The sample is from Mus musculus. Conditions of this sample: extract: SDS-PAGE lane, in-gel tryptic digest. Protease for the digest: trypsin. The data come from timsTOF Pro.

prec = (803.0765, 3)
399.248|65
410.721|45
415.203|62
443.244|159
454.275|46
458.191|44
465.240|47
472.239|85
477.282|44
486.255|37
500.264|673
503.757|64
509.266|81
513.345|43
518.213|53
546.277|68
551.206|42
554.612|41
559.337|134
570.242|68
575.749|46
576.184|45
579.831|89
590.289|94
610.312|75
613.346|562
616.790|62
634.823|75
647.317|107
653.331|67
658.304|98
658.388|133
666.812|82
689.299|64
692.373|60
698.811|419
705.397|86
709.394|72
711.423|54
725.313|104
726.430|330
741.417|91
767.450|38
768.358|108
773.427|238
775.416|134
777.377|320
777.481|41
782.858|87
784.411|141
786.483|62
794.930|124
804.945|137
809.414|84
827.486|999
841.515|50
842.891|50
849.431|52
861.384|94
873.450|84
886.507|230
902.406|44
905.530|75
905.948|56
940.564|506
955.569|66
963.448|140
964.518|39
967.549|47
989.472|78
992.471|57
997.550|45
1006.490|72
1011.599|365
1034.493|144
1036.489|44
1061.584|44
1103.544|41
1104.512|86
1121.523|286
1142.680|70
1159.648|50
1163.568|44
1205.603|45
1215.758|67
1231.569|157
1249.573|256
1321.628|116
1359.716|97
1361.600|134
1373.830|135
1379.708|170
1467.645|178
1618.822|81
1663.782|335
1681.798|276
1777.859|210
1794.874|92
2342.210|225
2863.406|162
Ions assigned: y4+ at 443.24 | y5+ +G at 500.26 | y6+ +L at 613.35 | y7+ +L at 726.43 | y8+ +T at 827.49 | y9+ +L at 940.56 | y10+ +A at 1011.60 | y11++ +M(+15.99) at 579.83 | b4+ at 546.28 | b5+ +T at 647.32 | b8+ +GVC(+57.02) at 963.45 | b9+ +A at 1034.49 | b10+ +S at 1121.52 | b11+ +Q at 1249.57 | b12++ +M(+15.99) at 698.81 | b13+ +A at 1467.65 | b15+ +LT at 1681.80 | b16+ +L at 1794.87 | y7-NH3+ at 709.39 | b10-NH3+ at 1104.51 | b11-H2O+ at 1231.57 | b11-NH3++ at 616.79 | b13-H2O++ at 725.31 | b15-H2O+ at 1663.78 | b16-NH3+ at 1777.86 | a9+ at 1006.49
First choice: RLEM(+15.99)TGVC(+57.02)ASQM(+15.99)ALTLLGGPNR (0.99)
Chemical formula: C98H171N31O33S3
Precursor error: +10.8 ppm
Bond coverage: 13 of 21
Protein's organism: Mus musculus
Measured neutral mass: 2406.208 Da
Order not shown by the fragments: R1-M4, G6-C8, G19-R22